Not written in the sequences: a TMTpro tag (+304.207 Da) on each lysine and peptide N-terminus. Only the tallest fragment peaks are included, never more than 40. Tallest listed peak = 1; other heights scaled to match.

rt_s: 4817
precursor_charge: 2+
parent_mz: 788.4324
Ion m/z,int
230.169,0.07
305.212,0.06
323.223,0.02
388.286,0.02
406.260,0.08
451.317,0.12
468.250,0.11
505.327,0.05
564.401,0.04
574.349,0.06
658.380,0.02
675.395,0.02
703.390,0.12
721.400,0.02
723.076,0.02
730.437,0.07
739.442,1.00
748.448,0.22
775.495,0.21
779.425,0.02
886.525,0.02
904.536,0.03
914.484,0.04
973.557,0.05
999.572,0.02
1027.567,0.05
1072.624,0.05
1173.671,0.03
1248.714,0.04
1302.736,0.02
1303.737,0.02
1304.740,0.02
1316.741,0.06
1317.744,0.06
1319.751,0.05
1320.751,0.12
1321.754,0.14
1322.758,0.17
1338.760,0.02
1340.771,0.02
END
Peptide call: TVS(+79.97)EPNLK - confident
Elemental formula: C54[13C]14H117N12[15N]4O23P
Monoisotopic mass: 1574.8566 Da
Cleavages seen: 6 of 7
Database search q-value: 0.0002
Measured neutral mass: 1574.850 Da
Interpreted peaks: y1+ at 451.317 | y2+ at 564.401 | y4+ at 775.495 | y5+ at 904.536 | b1+ at 406.260 | b2+ at 505.327 | y5-H2O+ at 886.525 | y6-H3PO4+ at 973.557 | y7-H3PO4+ at 1072.624 | b3-H3PO4+ at 574.349 | b4-H3PO4+ at 703.390 | b6-H3PO4+ at 914.484 | b7-H3PO4+ at 1027.567 | precursor-H3PO4++ at 739.442 | precursor-H2O++ at 779.425 | tag ion at 305.212

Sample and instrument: Sample conditions: fraction: 5. enzyme=trypsin. The method of fragmentation was HCD.